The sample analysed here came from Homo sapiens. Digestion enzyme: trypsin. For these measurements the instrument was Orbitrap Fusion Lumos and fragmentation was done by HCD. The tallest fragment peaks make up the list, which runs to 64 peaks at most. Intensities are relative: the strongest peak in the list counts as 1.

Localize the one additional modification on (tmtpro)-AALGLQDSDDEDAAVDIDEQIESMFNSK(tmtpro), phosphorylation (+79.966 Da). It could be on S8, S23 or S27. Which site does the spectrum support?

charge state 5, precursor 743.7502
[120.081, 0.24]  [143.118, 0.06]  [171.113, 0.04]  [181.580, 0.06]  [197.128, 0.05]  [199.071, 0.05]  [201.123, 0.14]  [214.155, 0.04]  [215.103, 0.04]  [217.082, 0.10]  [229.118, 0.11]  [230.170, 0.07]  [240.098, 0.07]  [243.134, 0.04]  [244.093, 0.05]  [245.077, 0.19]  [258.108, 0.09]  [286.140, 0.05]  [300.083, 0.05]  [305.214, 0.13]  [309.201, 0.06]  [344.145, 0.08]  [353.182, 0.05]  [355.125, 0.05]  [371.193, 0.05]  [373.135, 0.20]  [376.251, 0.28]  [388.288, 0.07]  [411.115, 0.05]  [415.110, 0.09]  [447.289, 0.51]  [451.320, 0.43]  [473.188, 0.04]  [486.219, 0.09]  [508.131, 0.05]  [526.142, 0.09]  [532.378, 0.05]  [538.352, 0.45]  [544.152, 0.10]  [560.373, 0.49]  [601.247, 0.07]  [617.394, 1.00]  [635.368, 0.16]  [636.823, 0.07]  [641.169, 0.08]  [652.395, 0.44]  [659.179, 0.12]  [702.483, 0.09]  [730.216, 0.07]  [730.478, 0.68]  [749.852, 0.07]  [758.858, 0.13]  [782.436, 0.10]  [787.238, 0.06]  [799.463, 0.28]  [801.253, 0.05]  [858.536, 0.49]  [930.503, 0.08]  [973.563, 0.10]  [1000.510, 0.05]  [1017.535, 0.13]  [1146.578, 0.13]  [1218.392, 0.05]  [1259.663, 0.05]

The peptide is (tmtpro)-AALGLQDS(ph)DDEDAAVDIDEQIESMFNSK(tmtpro), with the modification on S8. Judged by y6 at 1017.535, y7 at 1146.578 and y8 at 1259.663, the fit is to S8 and not to S23. Judged by y2 at 538.352, y3 at 652.395 and y4 at 799.463, the fit is to S8 and not to S27.

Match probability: 99%
Ions assigned: 617.39 b4, 730.48 b5, 447.29 b2, 560.37 b3, 858.54 b6, 538.35 y2, 652.40 y3, 451.32 y1, 376.25 b1, 799.46 y4, 120.08 immonium F, 373.14 int DEQ, 245.08 int DE, 635.37 y3-17, 201.12 int DI-28, 305.21 intact tag, 1017.54 y6, 1146.58 y7, 229.12 int DI, 782.44 y4-17, 217.08 int ES, 973.56 b7, 702.48 a5, 258.11 int EQ, 486.22 int IDEQ, 344.15 int DID, 930.50 y5, 240.10 int EQ-18, 143.12 int LG-28, 355.13 int DEQ-18, 1000.51 y6-17, 199.07 int ES-18, 244.09 int QD, 532.38 a3, 353.18 int EQI-18, 286.14 int AVD, 371.19 int EQI, 1259.66 y8, 473.19 int DIDE, 243.13 int IE, 215.10 int VD, 171.11 int LG